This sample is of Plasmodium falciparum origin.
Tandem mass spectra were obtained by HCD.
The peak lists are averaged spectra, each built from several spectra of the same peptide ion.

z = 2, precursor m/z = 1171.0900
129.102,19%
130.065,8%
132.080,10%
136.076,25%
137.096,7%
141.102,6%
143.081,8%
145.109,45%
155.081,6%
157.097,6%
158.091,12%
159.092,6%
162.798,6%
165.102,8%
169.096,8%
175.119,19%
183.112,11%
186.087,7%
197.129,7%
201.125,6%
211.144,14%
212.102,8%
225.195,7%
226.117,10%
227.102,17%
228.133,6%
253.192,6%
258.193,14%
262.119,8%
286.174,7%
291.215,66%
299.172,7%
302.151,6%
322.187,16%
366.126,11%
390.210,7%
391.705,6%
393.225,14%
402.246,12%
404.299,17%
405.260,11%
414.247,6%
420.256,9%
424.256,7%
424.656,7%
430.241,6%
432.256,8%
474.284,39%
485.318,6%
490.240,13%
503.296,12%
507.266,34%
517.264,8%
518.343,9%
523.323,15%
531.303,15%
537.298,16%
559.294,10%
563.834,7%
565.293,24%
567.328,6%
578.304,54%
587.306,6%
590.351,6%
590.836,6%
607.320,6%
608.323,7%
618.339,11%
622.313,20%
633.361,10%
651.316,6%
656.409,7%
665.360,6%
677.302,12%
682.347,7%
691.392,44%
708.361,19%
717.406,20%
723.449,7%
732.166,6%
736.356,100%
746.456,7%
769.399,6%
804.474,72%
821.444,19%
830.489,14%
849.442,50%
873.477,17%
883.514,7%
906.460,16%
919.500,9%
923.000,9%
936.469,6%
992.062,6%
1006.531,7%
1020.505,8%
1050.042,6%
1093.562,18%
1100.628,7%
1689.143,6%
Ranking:
1) (+144.10)-IFC(+57.02)GNLGNEVSSDILANAFR	0.99
PTMs: an iTRAQ 4-plex tag on the N-terminus and carbamidomethylation on C3 | Elemental formula: C99[13C]3H161N28[15N]O32S | Matched intensity: 48% | Cleavages seen: 18 of 19 | Residues the ladder does not order: E9-V10
Marked peaks:
* 736.356 = b5
* 804.474 = y7
* 578.304 = y5
* 849.442 = b6
* 145.109 = cleaved tag
* 691.392 = y6
* 507.266 = y4
* 565.293 = b3
* 622.313 = b4
* 708.361 = a5
* 175.119 = y1
* 821.444 = a6
* 1093.562 = y10
* 906.460 = b7
* 537.298 = a3
* 322.187 = y2
* 393.225 = y3
* 258.193 = b1
* 490.240 = y4-NH3
* 158.091 = y1-NH3
* 405.260 = b2
* 919.500 = y8
* 1020.505 = b8
* 299.172 = internal-LAN
* 186.087 = internal-AN
* 1006.531 = y9
* 228.133 = internal-NL